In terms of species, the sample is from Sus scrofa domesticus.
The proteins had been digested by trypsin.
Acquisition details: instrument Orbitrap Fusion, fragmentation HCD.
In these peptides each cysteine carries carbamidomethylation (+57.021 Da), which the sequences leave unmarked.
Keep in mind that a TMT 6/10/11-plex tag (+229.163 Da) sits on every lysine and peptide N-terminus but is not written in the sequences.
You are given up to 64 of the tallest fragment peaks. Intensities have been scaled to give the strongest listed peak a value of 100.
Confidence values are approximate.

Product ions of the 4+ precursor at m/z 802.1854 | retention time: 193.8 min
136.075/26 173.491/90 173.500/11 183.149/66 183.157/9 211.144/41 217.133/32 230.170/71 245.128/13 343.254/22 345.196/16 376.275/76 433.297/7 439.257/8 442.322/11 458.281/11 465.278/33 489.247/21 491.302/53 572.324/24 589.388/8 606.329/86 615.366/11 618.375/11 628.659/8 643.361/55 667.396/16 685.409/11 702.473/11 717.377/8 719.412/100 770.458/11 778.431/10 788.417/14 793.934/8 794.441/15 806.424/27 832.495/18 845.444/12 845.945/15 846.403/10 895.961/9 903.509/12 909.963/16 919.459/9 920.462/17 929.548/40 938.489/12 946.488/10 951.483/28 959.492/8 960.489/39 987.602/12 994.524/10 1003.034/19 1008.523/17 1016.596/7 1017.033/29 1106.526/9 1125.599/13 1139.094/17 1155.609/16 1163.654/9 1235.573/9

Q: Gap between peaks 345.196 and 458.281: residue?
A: The peaks are 113.085 apart, matching leucine or isoleucine (L/I) with residue mass 113.084.

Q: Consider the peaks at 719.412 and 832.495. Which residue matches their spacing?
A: Spacing 113.083 -> leucine or isoleucine (L/I), residue mass 113.084.

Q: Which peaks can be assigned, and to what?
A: 719.41 [y4] | 606.33 [y3] | 376.28 [y1] | 230.17 [cleaved tag] | 183.15 [internal LP-CO] | 643.36 [b4] | 491.30 [y2] | 211.14 [internal LP] | 929.55 [y6] | 960.49 [b13^2+] | 465.28 [y6^2+] | 217.13 [internal PF-CO] | 1017.03 [b14^2+] | 951.48 [b13-H2O^2+] | 806.42 [b5] | 136.08 [Y immonium] | 572.32 [b3] | 832.50 [y5] | 1008.52 [b14-NH3^2+] | 1139.09 [b16^2+] | 920.46 [b6] | 909.96 [b12^2+] | 345.20 [b1] | 845.95 [b11^2+ iso1] | 788.42 [b5-H2O] | 245.13 [internal PF] | 845.44 [b11^2+] | 685.41 [internal PKET] | 615.37 [a4] | 458.28 [b2] | 778.43 [a5] | 1106.53 [b8] | 1235.57 [b9] | 439.26 [internal PIID]

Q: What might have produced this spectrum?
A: DINAYNGEEPKETLPFPIIDDK (prob. 0.99)
Further peaks fit a co-eluting peptide: LVFLGLDNAGK/2 at m/z 802.99, with 433.30 [y2] | 442.32 [b2] | 589.39 [b3] | 618.38 [y4] | 702.47 [b4] | 903.51 [y7] | 987.60 [b7] | 1016.60 [y8] | 1163.65 [y9]